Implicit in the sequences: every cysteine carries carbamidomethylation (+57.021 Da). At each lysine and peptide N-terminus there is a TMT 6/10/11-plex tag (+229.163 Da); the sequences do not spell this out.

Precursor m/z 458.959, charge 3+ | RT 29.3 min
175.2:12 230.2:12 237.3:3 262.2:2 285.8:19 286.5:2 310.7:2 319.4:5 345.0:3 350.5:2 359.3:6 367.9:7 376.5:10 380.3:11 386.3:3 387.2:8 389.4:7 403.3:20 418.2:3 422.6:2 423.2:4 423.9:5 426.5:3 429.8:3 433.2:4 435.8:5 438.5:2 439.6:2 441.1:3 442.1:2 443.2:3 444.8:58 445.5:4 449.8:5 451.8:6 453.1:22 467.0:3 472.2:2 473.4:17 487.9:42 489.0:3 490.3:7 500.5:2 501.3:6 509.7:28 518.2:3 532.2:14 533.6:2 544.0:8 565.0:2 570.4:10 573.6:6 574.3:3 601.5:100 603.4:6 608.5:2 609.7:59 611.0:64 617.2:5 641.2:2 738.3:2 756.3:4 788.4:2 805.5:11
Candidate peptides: {"RGPPPAPPK": "99%"}
Mods: only the fixed ones
Monoisotopic mass: 1373.8549 Da
Share of listed intensity explained: 16%
Bonds covered: 4 of 8
Organism: Mus musculus
Fragment matches: 285.8 y_3++; 376.5 y_1; 386.3 b_1; 403.3 b_6++; 453.1 prec-H2O+++; 473.4 y_2; 570.4 y_3; 805.5 b_6

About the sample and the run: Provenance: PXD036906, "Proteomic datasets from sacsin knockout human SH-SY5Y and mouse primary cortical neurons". The sample originates from Mus musculus. Cleavage enzyme: trypsin. Peptides were fragmented with CID. Fragment masses are of low resolution, good to about 0.5 m/z.